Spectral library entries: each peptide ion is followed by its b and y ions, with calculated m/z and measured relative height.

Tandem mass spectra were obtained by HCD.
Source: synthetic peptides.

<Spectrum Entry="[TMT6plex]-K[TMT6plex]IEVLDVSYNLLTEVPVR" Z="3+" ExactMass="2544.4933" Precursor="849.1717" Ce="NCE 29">
<mzs>175.119 350.760 371.240 415.281 464.815 470.309 521.357 578.871 599.351 628.405 671.921 700.399 753.453 810.474 813.483 829.555 867.016 923.558 926.567 928.623 974.082 1038.603 1040.610 1088.137 1156.734 1203.673 1255.803 1290.705 1342.835 1389.774 1504.801 1617.885 1716.953</mzs>
<intensities>6 3 17 20 17 17 17 100 9 37 40 31 11 46 31 3 29 11 14 3 3 6 26 6 9 14 6 26 3 14 9 6 3</intensities>
<ann>"y1" "b2^2" "y3" "b3^2" "b4^2" "y4" "b5^2" "b6^2" "y5" "b7^2" "b8^2" "y6" "b9^2" "b10^2" "y7" "b3" "b11^2" "b12^2" "y8" "b4" "b13^2" "b14^2" "y9" "b15^2" "b6" "y10" "b7" "y11" "b8" "y12" "y13" "y14" "y15"</ann>
</Spectrum>

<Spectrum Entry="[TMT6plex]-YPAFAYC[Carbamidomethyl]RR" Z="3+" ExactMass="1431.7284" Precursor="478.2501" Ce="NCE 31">
<mzs>166.114 175.119 246.129 327.661 331.220 363.179 393.234 436.713 490.286 491.251 520.758 561.323 629.816 654.314 725.351 779.429 942.492</mzs>
<intensities>5 47 3 4 4 9 62 4 6 5 57 100 21 10 4 25 4</intensities>
<ann>"y2^2" "y1" "y3^2" "y4^2" "y2" "y5^2" "b1" "y6^2" "b2" "y3" "y8^2" "b3" "b8^2" "y4" "y5" "b5" "b6"</ann>
</Spectrum>

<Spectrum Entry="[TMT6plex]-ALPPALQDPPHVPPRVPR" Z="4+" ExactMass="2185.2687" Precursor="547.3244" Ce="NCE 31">
<mzs>175.119 301.207 319.863 352.214 361.227 384.565 410.761 414.291 465.593 479.291 503.288 511.344 527.817 576.343 633.857 671.393 679.434 697.886 721.447 754.428 789.947 792.518 838.473 1035.604</mzs>
<intensities>6 2 2 2 2 16 1 26 1 5 3 2 10 100 4 2 32 8 4 4 2 8 2 4</intensities>
<ann>"y1" "b1" "y8^3" "y9^3" "y6^2" "y10^3" "y7^2" "b2" "y12^3" "y8^2" "y13^3" "b3" "y9^2" "y10^2" "y11^2" "b17^3" "b5" "y12^2" "y6" "y13^2" "y14^2" "b6" "y15^2" "b8"</ann>
</Spectrum>

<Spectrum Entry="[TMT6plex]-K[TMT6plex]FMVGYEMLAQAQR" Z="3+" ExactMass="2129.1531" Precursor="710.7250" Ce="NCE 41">
<mzs>175.119 294.218 303.178 367.752 374.215 433.272 482.806 502.273 511.317 573.310 587.428 592.849 657.370 686.394 722.890 734.497 779.432 814.951 817.435 865.537 946.477 978.528 1021.627 1109.541 1166.562 1265.631 1313.733 1396.671 1444.773 1543.740</mzs>
<intensities>54 28 5 54 9 59 22 7 47 27 14 26 100 20 32 12 9 2 26 13 15 2 8 5 30 14 7 6 3 6</intensities>
<ann>"y1" "b1^2" "y2" "b2^2" "y3" "b3^2" "b4^2" "y4" "b5^2" "y5" "b1" "b6^2" "b7^2" "y6" "b8^2" "b2" "b9^2" "b10^2" "y7" "b3" "y8" "b13^2" "b5" "y9" "y10" "y11" "b7" "y12" "b8" "y13"</ann>
</Spectrum>

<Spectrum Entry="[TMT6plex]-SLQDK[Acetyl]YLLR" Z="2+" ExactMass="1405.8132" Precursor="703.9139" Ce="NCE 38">
<mzs>175.119 288.203 317.202 401.287 422.242 430.286 503.774 558.345 564.350 673.372 734.456 843.477 849.483 977.541 1006.541 1090.625 1119.625 1232.709</mzs>
<intensities>100 11 35 7 17 16 4 13 7 52 57 35 8 8 25 8 14 8</intensities>
<ann>"y1" "y2" "b1" "y3" "b5^2" "b2" "b6^2" "b3" "y4" "b4" "y5" "b5" "y6" "y7" "b6" "y8" "b7" "b8"</ann>
</Spectrum>

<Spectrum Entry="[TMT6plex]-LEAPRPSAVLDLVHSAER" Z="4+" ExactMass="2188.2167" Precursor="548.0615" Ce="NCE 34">
<mzs>175.119 300.148 304.162 343.254 349.683 375.199 398.748 406.225 462.231 463.738 472.297 520.280 526.309 543.334 573.316 575.843 576.672 599.290 605.682 632.385 672.376 689.898 697.375 698.358 746.440 795.974 796.488 811.442 926.469</mzs>
<intensities>8 58 1 2 7 7 6 10 41 1 5 1 9 4 4 24 4 49 3 6 2 100 2 8 43 22 16 1 2</intensities>
<ann>"y1" "y5^2" "y2" "b1" "y6^2" "y3" "b5^2" "y7^2" "y4" "y8^2" "b2" "y9^2" "b8^2" "b3" "y16^3" "b9^2" "b14^3" "y5" "b15^3" "b10^2" "b17^3" "b11^2" "y13^2" "y6" "b12^2" "b13^2" "b5" "y7" "y8"</ann>
</Spectrum>

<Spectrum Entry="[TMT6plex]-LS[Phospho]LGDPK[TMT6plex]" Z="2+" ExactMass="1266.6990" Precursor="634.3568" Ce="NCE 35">
<mzs>343.254 376.276 473.328 510.253 588.355 645.377 758.461 795.385</mzs>
<intensities>11 4 100 2 1 4 3 9</intensities>
<ann>"b1" "y1" "y2" "b2" "y3" "y4" "y5" "b5"</ann>
</Spectrum>

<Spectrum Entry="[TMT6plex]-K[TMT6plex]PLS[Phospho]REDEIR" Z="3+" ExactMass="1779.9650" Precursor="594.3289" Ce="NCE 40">
<mzs>175.119 288.203 294.218 342.744 399.286 409.212 417.246 532.273 587.428 661.315</mzs>
<intensities>65 100 22 1 4 6 31 8 16 4</intensities>
<ann>"y1" "y2" "b1^2" "b2^2" "b3^2" "y6^2" "y3" "y4" "b1" "y5"</ann>
</Spectrum>

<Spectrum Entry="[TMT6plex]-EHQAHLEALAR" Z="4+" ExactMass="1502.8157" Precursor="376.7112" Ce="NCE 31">
<mzs>175.119 180.124 246.156 248.639 278.147 312.669 348.187 358.856 359.213 359.240 382.544 405.235 416.717 430.277 440.754 473.259 496.272 537.780 559.320 573.299 624.330 672.404 695.367 809.463 832.426</mzs>
<intensities>40 2 49 8 11 37 24 5 24 23 2 11 82 100 2 10 43 18 65 7 45 22 86 5 2</intensities>
<ann>"y1" "y3^2" "y2" "b2^2" "b5^3" "b3^2" "b4^2" "b7^3" "b1" "y3" "y10^3" "y7^2" "b5^2" "y4" "y8^2" "b6^2" "b2" "b7^2" "y5" "b8^2" "b3" "y6" "b4" "y7" "b5"</ann>
</Spectrum>